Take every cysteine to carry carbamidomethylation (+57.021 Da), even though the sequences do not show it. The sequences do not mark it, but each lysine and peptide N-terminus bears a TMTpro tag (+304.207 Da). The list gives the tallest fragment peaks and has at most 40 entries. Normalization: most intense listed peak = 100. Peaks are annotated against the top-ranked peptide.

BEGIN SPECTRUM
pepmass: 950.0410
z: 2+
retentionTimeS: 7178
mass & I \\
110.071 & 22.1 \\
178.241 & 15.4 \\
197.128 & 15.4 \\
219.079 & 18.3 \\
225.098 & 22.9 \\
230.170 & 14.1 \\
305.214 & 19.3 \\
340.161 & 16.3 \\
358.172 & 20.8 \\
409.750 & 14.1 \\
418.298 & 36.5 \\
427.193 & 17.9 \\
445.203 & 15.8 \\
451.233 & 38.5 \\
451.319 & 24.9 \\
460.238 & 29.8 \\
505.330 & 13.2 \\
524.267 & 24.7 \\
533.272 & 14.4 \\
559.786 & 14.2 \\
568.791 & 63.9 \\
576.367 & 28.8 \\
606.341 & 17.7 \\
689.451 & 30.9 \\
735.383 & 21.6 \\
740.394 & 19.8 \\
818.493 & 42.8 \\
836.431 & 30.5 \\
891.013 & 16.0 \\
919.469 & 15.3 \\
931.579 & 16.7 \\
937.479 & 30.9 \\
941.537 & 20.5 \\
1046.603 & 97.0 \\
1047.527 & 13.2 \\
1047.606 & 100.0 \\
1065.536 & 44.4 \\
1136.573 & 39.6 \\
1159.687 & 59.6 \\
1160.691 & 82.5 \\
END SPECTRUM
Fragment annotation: 110.071 imm. H; 305.214 whole tag; 340.161 y3-18; 358.172 y3; 418.298 b1; 427.193 y4-18; 445.203 y4; 505.330 b2; 576.367 b3; 689.451 b4; 740.394 y7; 818.493 b5; 931.579 b6; 1046.603 b7; 1047.606 b7+i; 1159.687 b8; 1160.691 b8+i
Candidates:
- LSAIEIDIPVVSHTT, 99%
Elemental formula: C79[13C]7H144N18[15N]2O27 | Cleavages seen: 10 of 14 | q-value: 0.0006 | From protein: Claudin-12 (CLDN12, P56749) | Species: Homo sapiens | Precursor neutral mass: 1898.067 Da | Order taken from the database: P9-V11, H13-T15

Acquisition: The sample was obtained from Homo sapiens. Recorded for this sample: strain: GSC456; material: glioblastoma stem cells; health: glioblastoma; fraction: 04. The proteins were cleaved with trypsin. Instrument used: Orbitrap Fusion Lumos. Fragmentation used: HCD.